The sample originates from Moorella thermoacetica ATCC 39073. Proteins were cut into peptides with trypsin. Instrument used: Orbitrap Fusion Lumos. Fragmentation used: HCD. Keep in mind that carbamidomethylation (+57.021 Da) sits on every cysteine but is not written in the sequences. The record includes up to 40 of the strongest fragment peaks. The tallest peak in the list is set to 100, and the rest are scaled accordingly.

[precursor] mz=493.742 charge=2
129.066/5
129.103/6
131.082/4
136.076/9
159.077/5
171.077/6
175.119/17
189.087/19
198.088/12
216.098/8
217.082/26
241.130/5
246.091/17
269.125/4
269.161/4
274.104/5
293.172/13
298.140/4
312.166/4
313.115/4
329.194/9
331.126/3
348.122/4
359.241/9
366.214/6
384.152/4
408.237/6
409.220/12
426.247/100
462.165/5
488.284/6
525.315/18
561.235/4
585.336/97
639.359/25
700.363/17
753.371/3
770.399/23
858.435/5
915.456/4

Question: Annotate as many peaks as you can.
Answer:
426.247	y4
217.082	b2
639.359	y6
770.399	y7
189.087	a2
525.315	y5
175.119	y1
246.091	internal MN
409.220	y4-NH3
329.194	y3
408.237	y4-H2O
462.165	b4
348.122	b3
561.235	b5
312.166	y3-NH3
753.371	y7-NH3

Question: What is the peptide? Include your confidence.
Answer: SEMNVPPGR
Confidence: high
Probable co-eluting peptide: AGSADPEAIR/2 at m/z 493.75, with b2 129.066, b3 216.098, y3 359.241, y4 488.284, y5 585.336, y6 700.363, y8 858.435, y9 915.456